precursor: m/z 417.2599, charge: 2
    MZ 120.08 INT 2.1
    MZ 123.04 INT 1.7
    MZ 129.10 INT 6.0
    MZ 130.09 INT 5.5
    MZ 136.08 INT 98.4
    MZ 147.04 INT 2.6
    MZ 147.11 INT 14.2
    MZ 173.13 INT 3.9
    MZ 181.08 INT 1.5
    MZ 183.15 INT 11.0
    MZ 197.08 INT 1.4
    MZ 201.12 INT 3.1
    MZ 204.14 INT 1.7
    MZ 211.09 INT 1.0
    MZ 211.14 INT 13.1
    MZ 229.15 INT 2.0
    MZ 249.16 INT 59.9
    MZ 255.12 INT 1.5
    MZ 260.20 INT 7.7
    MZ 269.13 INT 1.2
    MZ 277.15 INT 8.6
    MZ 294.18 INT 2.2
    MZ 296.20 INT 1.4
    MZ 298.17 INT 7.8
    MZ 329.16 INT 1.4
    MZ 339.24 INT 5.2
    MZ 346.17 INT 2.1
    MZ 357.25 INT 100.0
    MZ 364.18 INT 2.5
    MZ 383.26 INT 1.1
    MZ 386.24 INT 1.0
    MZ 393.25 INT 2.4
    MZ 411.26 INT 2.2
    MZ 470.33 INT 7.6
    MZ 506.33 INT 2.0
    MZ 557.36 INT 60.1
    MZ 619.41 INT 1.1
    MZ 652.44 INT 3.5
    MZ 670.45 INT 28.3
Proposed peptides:
1) YLSLPLK (weak, 40%)
2) YLSLPIK (weak, 40%)
3) YLSIPLK (very weak, 15%)
Peak annotations (top candidate): 129.10: y1-H2O, 130.09: y1-NH3, 136.08: immonium Y, 147.11: y1, 173.13: int. LS-CO, 183.15: int. LP-CO, 201.12: int. LS, 211.14: int. LP, 249.16: a2, 260.20: y2, 277.15: b2, 298.17: int. SLP, 339.24: y3-H2O, 346.17: b3-H2O, 357.25: y3, 364.18: b3, 411.26: int. LSLP, 470.33: y4, 557.36: y5, 652.44: y6-H2O, 670.45: y6

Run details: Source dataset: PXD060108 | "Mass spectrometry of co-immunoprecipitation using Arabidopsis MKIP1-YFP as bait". This one is from Arabidopsis thaliana. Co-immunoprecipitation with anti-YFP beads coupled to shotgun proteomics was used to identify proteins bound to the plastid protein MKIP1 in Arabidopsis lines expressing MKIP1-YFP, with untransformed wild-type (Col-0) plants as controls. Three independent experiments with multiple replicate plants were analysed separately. The sample: strain: Col-0; extract: anti-YFP co-immunoprecipitate. Protein digestion was performed with trypsin. Instrument used: Q Exactive. These are deconvoluted peaks, so an ion of higher charge, the precursor included, can appear at its 1+ m/z.